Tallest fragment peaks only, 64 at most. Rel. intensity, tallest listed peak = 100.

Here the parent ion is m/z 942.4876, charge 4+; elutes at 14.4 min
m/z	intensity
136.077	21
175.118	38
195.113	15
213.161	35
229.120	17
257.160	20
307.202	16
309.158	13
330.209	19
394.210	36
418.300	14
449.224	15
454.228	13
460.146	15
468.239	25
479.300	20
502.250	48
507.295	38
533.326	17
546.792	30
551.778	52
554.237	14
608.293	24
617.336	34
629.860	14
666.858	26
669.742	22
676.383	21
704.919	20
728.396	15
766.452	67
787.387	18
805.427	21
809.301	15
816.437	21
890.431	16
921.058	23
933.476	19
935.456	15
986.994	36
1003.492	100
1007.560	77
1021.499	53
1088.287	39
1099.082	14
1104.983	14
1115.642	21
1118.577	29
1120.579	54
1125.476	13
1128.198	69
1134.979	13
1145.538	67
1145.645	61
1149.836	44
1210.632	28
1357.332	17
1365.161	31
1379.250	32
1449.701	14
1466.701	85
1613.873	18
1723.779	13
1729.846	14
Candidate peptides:
1. [TMTpro]-LEEEESVLVEAVYPPAQLPC[Carbamidomethyl]SDGPSPGPGLAVR 90%
Modifications: a TMTpro tag on the N-terminus and carbamidomethylation on C20
Protein's organism: Homo sapiens
Labelled peaks: 136.077 = imm Y, 175.118 = y1, 257.160 = y2-NH3, 394.210 = int(PPAQ), 418.300 = b1, 460.146 = int(PC[Carbamidomethyl]SD), 507.295 = int(PPAQL), 676.383 = b3, 766.452 = y8, 805.427 = b4, 986.994 = y20²⁺, 1003.492 = b6-H2O, 1007.560 = y11, 1021.499 = b6, 1120.579 = b7, 1466.701 = y15, 1613.873 = b12-H2O

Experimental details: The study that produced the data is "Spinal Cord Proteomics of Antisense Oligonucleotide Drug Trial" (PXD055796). Sample species: Homo sapiens. The sample: run type: fraction series; material: spinal cord tissue; extract: high-pH reversed-phase peptide fraction; fraction: 56. The proteins had been digested by trypsin. Spectra were acquired by HCD fragmentation; the instrument was Orbitrap Astral.